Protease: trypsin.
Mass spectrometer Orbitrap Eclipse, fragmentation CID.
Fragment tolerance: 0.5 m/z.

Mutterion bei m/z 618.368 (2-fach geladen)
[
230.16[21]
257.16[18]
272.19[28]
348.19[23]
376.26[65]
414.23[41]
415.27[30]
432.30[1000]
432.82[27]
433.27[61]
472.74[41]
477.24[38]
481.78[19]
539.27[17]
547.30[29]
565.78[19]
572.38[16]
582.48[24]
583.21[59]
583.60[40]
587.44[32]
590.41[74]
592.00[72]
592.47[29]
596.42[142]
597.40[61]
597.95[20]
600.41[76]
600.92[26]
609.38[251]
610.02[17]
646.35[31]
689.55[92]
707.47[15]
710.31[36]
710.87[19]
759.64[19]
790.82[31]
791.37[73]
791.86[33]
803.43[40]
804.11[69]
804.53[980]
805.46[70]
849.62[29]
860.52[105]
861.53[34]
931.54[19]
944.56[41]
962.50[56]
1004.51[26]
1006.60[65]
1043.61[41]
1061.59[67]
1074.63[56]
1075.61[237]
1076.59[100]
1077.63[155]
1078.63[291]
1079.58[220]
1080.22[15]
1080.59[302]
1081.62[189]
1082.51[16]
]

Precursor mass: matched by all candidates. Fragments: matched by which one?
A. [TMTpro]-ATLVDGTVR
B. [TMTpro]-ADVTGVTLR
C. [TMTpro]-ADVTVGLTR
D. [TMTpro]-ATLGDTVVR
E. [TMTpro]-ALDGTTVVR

A: [TMTpro]-ATLVDGTVR.

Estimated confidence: 0.99
Labelled peaks: 432.30 -> y4, 547.30 -> y5, 646.35 -> y6, 860.52 -> y8, 376.26 -> b1, 477.24 -> b2, 590.41 -> b3, 689.55 -> b4, 804.53 -> b5, 861.53 -> b6, 962.50 -> b7, 1061.59 -> b8, 414.23 -> y4-H2O, 572.38 -> b3-H2O, 944.56 -> b7-H2O, 1043.61 -> b8-H2O, 348.19 -> a1, 609.38 -> parent-H2O²⁺, 805.46 -> b5+i